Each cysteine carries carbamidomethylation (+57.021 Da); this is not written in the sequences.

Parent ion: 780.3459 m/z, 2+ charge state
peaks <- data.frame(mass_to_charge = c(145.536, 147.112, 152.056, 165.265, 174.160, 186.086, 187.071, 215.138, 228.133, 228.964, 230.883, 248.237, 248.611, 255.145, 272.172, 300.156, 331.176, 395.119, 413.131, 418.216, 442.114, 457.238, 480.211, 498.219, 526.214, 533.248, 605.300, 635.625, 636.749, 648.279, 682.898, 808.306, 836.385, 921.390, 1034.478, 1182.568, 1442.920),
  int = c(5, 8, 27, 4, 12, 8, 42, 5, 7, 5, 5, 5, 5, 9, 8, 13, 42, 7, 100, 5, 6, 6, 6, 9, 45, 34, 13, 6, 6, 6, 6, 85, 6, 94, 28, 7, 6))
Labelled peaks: 187.071 -> int. GE | 255.145 -> y2-NH3 | 272.172 -> y2 | 300.156 -> int. GEL | 395.119 -> b4-H2O | 413.131 -> b4 | 498.219 -> a5 | 526.214 -> b5 | 533.248 -> y4 | 648.279 -> y5 | 808.306 -> y6 | 921.390 -> y7 | 1034.478 -> y8
Likeliest peptide: [Gln->pyro-Glu]-QDGELLLCDTCPR (0.99)
PTMs: cyclisation to pyroglutamate on the N-terminus
Formula: C63H102N18O24S2
Calculated monoisotopic mass: 1558.6756 Da
Explained intensity: 69%
Observed mass: 1558.677 Da
Residues whose order the peaks leave open: Q1-E4, T10-C11, P12-R13

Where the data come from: Organism(s): Caenorhabditis elegans. The sample: material: whole worm lysate, RNA bait pulldown; time: gravid adult; medium: NGM plates with E. coli HB101. The protease used was trypsin. The peptides were measured on Q Exactive. The peak lists were processed by MaxQuant, which moves fragments of known charge to their 1+ m/z.